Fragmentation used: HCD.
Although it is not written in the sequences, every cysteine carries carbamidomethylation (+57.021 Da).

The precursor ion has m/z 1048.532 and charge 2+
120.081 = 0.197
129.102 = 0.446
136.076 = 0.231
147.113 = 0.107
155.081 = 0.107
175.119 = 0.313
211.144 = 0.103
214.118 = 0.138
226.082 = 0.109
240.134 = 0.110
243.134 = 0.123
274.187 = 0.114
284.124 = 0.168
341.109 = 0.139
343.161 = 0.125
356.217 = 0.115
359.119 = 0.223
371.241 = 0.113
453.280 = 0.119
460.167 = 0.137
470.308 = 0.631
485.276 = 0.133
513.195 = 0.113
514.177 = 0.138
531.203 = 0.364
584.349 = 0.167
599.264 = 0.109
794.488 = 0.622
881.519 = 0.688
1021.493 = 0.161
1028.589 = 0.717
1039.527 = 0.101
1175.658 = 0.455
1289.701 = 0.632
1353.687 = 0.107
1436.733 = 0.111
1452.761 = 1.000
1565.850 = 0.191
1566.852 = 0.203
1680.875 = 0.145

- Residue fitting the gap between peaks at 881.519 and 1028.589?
  The observed gap, 147.070, agrees with the residue mass of phenylalanine (F), 147.068.

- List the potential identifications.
  ATENDIYNFFSPLNPVRV (almost certain)

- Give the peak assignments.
  y12 (1452.761), y9 (1028.589), y8 (881.519), y11 (1289.701), y4 (470.308), y7 (794.488), y10 (1175.658), b5 (531.203), imm Y (136.076), int(END) (359.119), y13 13C (1566.852), imm F (120.081), y13 (1565.850), b3-H2O (284.124), y5 (584.349), y14 (1680.875), int(END-H2O) (341.109), b5-NH3 (514.177), int(TEND) (460.167), int(NDI) (343.161), y4-NH3 (453.280), y2 (274.187), b5-H2O (513.195), b2-H2O (155.081), int(PL) (211.144), precursor-H2O++ (1039.527)

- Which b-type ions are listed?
  b5.